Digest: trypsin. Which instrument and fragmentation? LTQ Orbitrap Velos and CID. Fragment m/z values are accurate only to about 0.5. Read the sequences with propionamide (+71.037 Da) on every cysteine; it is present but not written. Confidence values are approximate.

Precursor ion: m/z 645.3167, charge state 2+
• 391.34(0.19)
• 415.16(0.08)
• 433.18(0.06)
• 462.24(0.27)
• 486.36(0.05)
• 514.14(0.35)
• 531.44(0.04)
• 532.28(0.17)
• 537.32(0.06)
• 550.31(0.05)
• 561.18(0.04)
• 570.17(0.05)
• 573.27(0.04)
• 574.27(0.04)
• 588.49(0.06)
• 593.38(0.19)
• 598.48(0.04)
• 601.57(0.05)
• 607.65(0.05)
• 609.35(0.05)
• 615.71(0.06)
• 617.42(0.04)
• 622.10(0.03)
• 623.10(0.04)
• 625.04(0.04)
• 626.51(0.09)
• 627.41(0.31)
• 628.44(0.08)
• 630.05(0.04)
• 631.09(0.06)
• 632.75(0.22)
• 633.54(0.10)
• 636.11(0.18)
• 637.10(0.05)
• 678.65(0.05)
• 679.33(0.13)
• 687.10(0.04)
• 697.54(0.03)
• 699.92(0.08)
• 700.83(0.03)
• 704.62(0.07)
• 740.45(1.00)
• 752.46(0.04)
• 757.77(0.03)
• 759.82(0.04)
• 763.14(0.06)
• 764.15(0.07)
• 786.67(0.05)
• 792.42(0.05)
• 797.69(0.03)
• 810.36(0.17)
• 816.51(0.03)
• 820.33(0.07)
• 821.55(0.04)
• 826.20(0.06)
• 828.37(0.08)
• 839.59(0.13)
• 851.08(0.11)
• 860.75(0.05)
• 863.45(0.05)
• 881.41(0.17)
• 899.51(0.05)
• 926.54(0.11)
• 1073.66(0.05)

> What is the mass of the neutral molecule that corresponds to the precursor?
1288.619 Da, which is the difference m/z − 1.00728 multiplied by 2.

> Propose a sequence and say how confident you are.
ESFSVFMAPFK [99%]

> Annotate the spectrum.
391.34 → y3
433.18 → b4-H2O
462.24 → y4
532.28 → b5-H2O
550.31 → b5
593.38 → y5
679.33 → b6-H2O
740.45 → y6
810.36 → b7-H2O
828.37 → b7
839.59 → y7
881.41 → b8-H2O
899.51 → b8
926.54 → y8
1073.66 → y9

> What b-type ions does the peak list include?
b5, b7 and b8.

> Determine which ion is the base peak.
That peak, m/z 740.45, is y6: the last 6 residues (FMAPFK), charge 1+.

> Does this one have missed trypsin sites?
Missed cleavages: none.

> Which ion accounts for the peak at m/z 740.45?
m/z 740.45 is identified as y6, representing the last 6 residues (FMAPFK), charge 1+.